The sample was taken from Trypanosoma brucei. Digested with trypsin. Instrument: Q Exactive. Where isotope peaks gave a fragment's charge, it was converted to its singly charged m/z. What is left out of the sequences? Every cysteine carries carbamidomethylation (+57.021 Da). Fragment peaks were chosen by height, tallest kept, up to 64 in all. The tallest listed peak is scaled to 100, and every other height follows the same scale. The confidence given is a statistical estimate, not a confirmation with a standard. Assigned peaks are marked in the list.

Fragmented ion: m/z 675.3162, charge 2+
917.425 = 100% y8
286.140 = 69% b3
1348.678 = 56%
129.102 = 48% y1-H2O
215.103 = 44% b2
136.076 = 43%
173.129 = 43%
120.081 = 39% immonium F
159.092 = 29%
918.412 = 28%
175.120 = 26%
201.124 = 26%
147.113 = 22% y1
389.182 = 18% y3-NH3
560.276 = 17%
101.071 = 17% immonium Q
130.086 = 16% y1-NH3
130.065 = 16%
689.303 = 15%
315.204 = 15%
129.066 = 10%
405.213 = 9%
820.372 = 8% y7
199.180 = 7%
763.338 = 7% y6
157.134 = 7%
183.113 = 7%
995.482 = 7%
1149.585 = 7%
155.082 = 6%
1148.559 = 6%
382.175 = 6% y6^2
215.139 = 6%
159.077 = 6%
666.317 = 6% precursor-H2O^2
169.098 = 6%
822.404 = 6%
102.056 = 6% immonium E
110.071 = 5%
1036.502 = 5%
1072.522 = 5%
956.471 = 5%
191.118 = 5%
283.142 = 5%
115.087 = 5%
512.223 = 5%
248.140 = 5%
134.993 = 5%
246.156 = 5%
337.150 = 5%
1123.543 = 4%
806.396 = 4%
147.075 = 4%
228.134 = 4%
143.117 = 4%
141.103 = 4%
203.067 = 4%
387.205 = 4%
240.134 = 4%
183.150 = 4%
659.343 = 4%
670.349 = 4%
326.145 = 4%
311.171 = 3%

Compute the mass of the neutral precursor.
That works out to 1348.618 Da: (m/z − 1.00728) × 2.

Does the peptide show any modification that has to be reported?
No, none to report.

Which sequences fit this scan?
VDAFPGPMEQMK [0.99]

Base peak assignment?
mz=917.425; ion=y8; description=the last 8 residues (PGPMEQMK), charge 1+